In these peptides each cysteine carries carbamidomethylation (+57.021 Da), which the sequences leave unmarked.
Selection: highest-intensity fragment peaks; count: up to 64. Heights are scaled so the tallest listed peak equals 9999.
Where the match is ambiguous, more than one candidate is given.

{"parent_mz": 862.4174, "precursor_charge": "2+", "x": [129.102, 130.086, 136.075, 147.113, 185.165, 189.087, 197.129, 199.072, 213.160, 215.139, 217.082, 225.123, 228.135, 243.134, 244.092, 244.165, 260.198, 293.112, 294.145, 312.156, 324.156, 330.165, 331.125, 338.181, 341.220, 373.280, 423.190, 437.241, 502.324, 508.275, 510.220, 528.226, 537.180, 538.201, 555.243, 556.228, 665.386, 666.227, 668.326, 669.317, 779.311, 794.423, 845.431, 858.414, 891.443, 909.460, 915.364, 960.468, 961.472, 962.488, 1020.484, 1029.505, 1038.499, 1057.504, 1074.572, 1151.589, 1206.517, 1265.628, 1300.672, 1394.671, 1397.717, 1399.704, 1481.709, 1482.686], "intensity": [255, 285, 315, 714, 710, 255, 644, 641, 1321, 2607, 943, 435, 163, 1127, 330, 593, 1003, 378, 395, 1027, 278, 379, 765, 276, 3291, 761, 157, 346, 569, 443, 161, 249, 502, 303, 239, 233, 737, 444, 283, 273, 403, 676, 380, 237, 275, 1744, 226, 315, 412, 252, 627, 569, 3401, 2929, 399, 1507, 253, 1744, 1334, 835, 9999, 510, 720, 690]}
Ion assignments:
1038.499	y8
215.139	a2
909.460	y7
1265.628	y10
1151.589	y9
243.134	b2
312.156	b3-H2O
260.198	y2
217.082	int(SE)
1394.671	y11
331.125	int(SEN)
373.280	y3
665.386	y5
1481.709	y12
147.113	y1
794.423	y6
199.072	int(SE-H2O)
1020.484	y8-H2O
502.324	y4
537.180	int(EDEY)
225.123	b2-H2O
330.165	b3
293.112	int(EY)
244.092	int(EN)
136.075	imm Y
130.086	y1-NH3
668.326	b6-H2O
891.443	y7-H2O
669.317	b6-NH3
129.102	y1-H2O
189.087	int(SE-CO)
555.243	b5-H2O
556.228	b5-NH3
228.135	int(NL)
Match: ELSENLEDEYEILK
P(correct): 0.99
Mods: none | Error: +0.2 ppm | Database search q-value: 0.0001 | Measured neutral mass: 1722.820 Da | Stretches of unproven order: E1-L2

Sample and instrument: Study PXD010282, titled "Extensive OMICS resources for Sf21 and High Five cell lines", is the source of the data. Organisms in this study: Spodoptera frugiperda and Trichoplusia ni. Conditions of this sample: strain: High Five; material: cells; extract: tryptic peptides, high pH reversed-phase prefractionated; method: MaxQuant Andromeda peak list, HCD FTMS. Proteins were cut into peptides with trypsin. Processing: isotope clusters collapsed and converted to charge 1; other peaks left as measured.